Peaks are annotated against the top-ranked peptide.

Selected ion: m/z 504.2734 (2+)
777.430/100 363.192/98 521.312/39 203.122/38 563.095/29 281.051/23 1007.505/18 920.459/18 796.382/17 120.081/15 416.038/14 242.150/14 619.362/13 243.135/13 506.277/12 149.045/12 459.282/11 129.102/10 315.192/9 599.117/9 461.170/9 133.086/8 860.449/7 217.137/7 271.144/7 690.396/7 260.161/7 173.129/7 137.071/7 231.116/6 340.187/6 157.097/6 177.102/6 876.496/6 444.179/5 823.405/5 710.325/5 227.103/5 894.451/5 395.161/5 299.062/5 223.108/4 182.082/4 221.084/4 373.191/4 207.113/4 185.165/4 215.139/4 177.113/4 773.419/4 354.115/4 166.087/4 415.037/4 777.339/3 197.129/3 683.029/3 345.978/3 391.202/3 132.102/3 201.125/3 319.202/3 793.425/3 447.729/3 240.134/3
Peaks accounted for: 506.28 [y4+], 619.36 [y5+ +I], 690.40 [y6+ +A], 777.43 [y7+ +S], 876.50 [y8+ +V], 231.12 [b2+ +MV], 203.12 [a2+]
Proposed sequence: MVSAIVRTM
Assignment confidence: firm, 99%
Chemical formula: C42H78N12O12S2
Theoretical neutral mass: 1006.5304 Da
Precursor mass error: +1.9 ppm
Share of listed intensity explained: 25%
Bond coverage: 5 of 8
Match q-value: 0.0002
Source protein: Catenin beta-1 (CTNNB1, P35222)
Position in protein: 194-202
Residues whose order the peaks leave open: V6-M9

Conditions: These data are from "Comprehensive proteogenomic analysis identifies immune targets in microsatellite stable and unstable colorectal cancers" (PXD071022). The sample was prepared from Homo sapiens. Recorded for this sample: material: primary tumor tissue (colon); clinical group: colorectal signet ring cell carcinoma; extract: HLA class I peptides (W6/32 immunoprecipitation). The samples were not digested with a protease. The instrument was Orbitrap Ascend.